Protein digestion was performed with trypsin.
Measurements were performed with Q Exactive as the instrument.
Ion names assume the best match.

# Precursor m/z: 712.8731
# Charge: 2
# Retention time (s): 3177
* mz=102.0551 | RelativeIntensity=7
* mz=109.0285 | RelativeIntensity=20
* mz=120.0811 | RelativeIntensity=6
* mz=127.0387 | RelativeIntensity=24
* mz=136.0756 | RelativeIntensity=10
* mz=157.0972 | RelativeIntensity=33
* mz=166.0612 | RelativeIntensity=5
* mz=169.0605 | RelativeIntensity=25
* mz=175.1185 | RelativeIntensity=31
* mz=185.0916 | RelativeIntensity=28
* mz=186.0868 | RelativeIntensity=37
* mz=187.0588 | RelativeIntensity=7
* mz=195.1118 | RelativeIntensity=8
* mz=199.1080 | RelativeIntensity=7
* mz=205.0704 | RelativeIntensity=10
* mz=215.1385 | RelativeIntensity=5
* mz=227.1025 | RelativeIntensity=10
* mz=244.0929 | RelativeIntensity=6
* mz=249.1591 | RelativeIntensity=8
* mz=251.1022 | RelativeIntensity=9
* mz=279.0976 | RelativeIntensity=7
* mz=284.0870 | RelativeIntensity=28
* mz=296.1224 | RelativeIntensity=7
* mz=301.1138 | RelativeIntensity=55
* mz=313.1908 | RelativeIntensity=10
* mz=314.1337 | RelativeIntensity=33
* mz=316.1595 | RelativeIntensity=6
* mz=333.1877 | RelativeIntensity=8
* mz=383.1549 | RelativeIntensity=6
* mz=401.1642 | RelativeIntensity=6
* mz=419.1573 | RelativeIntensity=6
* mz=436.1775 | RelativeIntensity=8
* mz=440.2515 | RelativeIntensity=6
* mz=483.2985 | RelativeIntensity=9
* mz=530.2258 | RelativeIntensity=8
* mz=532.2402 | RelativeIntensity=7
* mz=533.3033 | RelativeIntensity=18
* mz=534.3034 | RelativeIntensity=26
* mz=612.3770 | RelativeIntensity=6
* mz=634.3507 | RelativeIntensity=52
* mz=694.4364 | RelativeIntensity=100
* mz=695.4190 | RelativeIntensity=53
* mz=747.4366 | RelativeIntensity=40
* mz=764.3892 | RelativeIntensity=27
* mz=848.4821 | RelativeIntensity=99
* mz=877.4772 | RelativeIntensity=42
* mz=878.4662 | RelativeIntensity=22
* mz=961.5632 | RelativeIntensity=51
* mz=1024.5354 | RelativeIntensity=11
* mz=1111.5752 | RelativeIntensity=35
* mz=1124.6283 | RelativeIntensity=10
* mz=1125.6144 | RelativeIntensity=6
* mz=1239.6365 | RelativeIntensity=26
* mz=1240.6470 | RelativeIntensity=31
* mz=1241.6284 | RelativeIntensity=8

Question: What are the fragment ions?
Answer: 175.1185 (y1 +R) | 333.1877 (y3 +SA) | 533.3033 (y5 +SL) | 634.3507 (y6 +T) | 747.4366 (y7 +I) | 848.4821 (y8 +T) | 961.5632 (y9 +L) | 1124.6283 (y10 +Y) | 186.0868 (b2 +GQ) | 301.1138 (b3 +D) | 316.1595 (y3-NH3) | 169.0605 (b2-NH3) | 284.0870 (b3-NH3) | 215.1385 (internal LT) | 244.0929 (internal QD) | 251.1022 (internal DY-CO) | 279.0976 (internal DY) | 136.0756 (imm Y)

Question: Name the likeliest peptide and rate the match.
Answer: GQDYLTITSLSAR
Est. probability: 99%
Could also be: -

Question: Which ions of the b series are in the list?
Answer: b2 and b3.

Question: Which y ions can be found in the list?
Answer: y1, y3, y5, y6, y7, y8, y9 and y10.

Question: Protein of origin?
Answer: Glutaminase GtaA (AFUA_3G07030, Q4WWT9, Aspergillus fumigatus), residues 341 to 353.